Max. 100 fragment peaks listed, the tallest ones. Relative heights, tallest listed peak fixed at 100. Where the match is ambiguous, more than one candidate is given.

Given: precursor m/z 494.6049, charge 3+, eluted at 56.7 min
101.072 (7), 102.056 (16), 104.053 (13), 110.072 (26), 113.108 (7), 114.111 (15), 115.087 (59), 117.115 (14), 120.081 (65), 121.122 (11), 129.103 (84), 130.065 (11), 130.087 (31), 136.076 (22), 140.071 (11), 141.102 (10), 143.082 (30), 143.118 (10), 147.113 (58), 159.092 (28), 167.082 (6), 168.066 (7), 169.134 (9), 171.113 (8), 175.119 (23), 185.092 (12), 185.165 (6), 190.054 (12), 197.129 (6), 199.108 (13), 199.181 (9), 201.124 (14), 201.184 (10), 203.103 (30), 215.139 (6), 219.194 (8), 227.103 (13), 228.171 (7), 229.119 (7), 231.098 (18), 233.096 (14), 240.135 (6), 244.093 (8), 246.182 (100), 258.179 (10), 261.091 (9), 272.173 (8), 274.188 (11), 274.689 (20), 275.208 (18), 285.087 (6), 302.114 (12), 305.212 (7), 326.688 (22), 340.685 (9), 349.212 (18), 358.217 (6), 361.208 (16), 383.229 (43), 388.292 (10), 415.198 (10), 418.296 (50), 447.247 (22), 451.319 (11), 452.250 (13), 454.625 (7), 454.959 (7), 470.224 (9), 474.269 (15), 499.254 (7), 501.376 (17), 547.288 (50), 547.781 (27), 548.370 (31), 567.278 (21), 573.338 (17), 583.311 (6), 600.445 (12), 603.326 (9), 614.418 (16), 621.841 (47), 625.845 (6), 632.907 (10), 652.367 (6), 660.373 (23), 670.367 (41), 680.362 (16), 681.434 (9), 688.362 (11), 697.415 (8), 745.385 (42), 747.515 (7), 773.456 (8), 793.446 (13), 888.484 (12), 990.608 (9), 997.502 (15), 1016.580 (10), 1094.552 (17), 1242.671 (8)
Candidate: AAPPEKDILWDVK [0.99]
Chemical formula: C69H108N16O20 | Monoisotopic mass: 1480.7926 Da | Precursor mass error: +0.2 ppm | Bond coverage: 10 of 12 | Source protein: Leucine--tRNA ligase, mitochondrial (LARS2, Q15031) | Observed mass: 1480.793 Da | Stretches of unproven order: P4-E5
Matched peaks: immonium E 102.056; a2 115.087; y1-H2O 129.103; y1-NH3 130.087; b2 143.082; y1 147.113; immonium W 159.092; y2-H2O 228.171; b3 240.135; y2 246.182; y3 361.208; internal-LWD 415.198; y11³⁺ 447.247; internal-PPEK 452.250; internal-PEKD 470.224; y4 547.288; internal-PPEKD 567.278; internal-PEKDI 583.311; y10²⁺ 621.841; y5 660.373; y11²⁺ 670.367; internal-PPEKDI 680.362; y6 773.456; y7 888.484; y8 1016.580; y10 1242.671
Likely interfering peptide: TEMENEFVLIKK (3+, m/z 494.26): b2 231.098; y2 275.208; y3 388.292; y4 501.376; y5 600.445; y6 747.515

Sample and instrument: The material is from Homo sapiens. Experimental condition: material: kidney tissue; method: LC-MS/MS, Q Exactive HF. These are HCD spectra.